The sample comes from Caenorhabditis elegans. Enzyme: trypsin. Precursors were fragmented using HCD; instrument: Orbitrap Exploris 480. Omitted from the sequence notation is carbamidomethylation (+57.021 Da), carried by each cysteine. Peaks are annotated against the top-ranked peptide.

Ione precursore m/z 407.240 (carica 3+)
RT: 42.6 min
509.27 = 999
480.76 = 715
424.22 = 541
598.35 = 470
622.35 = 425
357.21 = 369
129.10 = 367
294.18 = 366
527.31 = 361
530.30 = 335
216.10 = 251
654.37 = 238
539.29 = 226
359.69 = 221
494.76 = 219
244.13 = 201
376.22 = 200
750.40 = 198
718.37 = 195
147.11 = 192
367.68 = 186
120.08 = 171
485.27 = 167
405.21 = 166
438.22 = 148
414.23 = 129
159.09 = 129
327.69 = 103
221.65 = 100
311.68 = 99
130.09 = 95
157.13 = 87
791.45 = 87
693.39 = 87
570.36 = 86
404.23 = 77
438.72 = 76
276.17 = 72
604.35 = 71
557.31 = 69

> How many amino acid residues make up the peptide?
Residues: 11.

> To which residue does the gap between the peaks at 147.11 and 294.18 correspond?
The gap equals 147.07 and corresponds to phenylalanine (F), which has a residue mass of 147.07.

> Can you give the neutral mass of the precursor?
1218.698 Da. Working: subtract the proton mass 1.00728 from the m/z, then multiply by 3.

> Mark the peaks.
y1 = 147.11; y2 = 294.18; y4 = 509.27; y5 = 622.35; y5^2+ = 311.68; y6 = 693.39; y7 = 750.40; b2 = 244.13; b3 = 357.21; b5 = 527.31; b6 = 598.35; y1-H2O = 129.10; y1-NH3 = 130.09; y2-H2O = 276.17; y3-H2O = 404.23; y3-NH3 = 405.21; a6 = 570.36; int. SQ = 216.10; imm(F) = 120.08

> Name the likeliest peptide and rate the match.
KDIIGALSQFK (99%)

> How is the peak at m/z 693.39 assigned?
The peak at m/z 693.39 is assigned to y6, which represents the last 6 residues (ALSQFK), charge 1+.

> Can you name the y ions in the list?
y1, y2, y4, y5, y6 and y7.

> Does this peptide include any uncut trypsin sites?
Missed sites: 1, after K1.